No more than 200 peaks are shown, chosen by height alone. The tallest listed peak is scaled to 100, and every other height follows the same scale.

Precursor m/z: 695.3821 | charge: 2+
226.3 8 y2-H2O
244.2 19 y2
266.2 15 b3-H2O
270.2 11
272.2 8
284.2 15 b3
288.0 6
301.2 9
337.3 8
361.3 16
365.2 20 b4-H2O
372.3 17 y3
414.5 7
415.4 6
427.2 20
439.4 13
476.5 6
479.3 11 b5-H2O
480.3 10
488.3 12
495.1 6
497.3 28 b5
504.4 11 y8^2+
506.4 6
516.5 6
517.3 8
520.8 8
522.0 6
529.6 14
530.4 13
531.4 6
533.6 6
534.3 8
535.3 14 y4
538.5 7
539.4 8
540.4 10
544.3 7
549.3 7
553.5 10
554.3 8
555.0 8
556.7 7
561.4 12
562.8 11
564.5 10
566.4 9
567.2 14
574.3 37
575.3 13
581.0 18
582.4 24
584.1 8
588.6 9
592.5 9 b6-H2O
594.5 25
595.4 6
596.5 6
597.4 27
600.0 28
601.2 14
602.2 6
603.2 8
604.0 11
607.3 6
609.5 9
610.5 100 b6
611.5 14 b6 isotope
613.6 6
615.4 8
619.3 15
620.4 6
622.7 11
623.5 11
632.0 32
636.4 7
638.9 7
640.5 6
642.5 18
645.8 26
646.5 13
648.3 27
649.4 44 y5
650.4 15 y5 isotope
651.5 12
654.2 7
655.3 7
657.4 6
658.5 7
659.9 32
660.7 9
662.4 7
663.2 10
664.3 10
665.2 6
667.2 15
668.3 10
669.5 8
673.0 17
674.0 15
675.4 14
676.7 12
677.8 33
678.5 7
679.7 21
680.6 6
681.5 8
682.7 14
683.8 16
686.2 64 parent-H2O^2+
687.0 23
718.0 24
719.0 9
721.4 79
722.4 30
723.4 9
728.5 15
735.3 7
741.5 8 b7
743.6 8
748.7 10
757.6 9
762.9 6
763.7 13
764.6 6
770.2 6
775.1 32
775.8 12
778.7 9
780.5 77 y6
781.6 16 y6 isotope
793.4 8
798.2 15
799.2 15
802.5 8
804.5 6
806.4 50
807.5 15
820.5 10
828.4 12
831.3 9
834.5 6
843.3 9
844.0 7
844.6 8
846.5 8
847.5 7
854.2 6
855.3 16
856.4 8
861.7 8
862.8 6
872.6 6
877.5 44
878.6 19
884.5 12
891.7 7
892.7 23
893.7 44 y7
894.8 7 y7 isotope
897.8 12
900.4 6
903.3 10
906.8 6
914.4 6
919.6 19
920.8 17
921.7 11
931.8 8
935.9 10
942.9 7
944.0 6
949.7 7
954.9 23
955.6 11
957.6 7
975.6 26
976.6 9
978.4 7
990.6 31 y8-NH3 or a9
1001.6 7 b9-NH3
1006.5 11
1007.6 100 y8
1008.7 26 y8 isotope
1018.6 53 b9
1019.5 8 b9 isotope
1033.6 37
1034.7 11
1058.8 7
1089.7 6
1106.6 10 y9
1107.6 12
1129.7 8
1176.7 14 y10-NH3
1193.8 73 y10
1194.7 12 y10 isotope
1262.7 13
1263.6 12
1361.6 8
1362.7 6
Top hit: (+26.02)-VASVNIMNYKPK
ID confidence: about even
Other candidates: none in contention

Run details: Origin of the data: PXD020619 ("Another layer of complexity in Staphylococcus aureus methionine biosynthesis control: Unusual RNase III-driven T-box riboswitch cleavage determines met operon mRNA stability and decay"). Origin (species): Staphylococcus aureus subsp. aureus str. Newman. Sample details: strain: Newman; material: cells; medium: chemically defined medium without methionine; treatment: methionine addition after methionine deprivation; dose: 10 mM methionine; time: 240 min after methionine addition; method: Orbitrap Elite, label-free. Peptides were generated by digestion with trypsin. Peptide fragmentation: CID. Fragments were measured at unit resolution, so match them within 0.5 m/z.